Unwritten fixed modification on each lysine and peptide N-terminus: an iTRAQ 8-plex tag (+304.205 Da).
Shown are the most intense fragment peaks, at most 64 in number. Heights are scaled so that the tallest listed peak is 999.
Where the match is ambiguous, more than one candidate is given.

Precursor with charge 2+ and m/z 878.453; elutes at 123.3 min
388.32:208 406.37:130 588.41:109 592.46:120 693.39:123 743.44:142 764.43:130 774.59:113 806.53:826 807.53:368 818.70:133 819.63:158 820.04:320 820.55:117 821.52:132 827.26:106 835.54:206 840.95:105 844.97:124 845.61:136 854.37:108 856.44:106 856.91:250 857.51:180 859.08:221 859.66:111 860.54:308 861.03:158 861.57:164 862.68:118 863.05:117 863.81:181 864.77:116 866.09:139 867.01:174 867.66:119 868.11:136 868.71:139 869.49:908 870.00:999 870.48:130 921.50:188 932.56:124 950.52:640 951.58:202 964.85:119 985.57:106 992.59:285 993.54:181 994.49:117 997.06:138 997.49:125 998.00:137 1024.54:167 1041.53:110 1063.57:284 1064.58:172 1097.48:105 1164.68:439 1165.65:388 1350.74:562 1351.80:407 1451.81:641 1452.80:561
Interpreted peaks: 406.37 [b1] | 588.41 [y5] | 592.46 [b2] | 693.39 [b3] | 764.43 [b4] | 806.53 [y7] | 807.53 [y7 isotope] | 835.54 [b5] | 869.49 [prec-H2O 2+] | 921.50 [y8] | 932.56 [b6-H2O] | 950.52 [b6] | 951.58 [b6 isotope] | 992.59 [y9] | 993.54 [y9 isotope] | 1063.57 [y10] | 1064.58 [y10 isotope] | 1097.48 [b7] | 1164.68 [y11] | 1165.65 [y11 isotope] | 1350.74 [y12] | 1351.80 [y12 isotope]
Suggested sequence: TWTAADFAAQITR (very high)
Mods: only the fixed ones
Explained intensity: 46%
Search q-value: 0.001
Order not shown by the fragments: A9-R13

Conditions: The sample comes from Rattus norvegicus. Sample details: strain: Sprague Dawley; material: primary neonatal cardiomyocytes; treatment: anti-Flag immunoprecipitation; medium: DMEM/F12 with 10% fetal bovine serum; mixed conditions: 3 Flag-MEF2A transfected and 3 non-transfected control IPs. Digest: trypsin. The peptide ions were fragmented by CID; the mass spectrometer was Orbitrap Fusion. Fragment masses are of low resolution, good to about 0.5 m/z.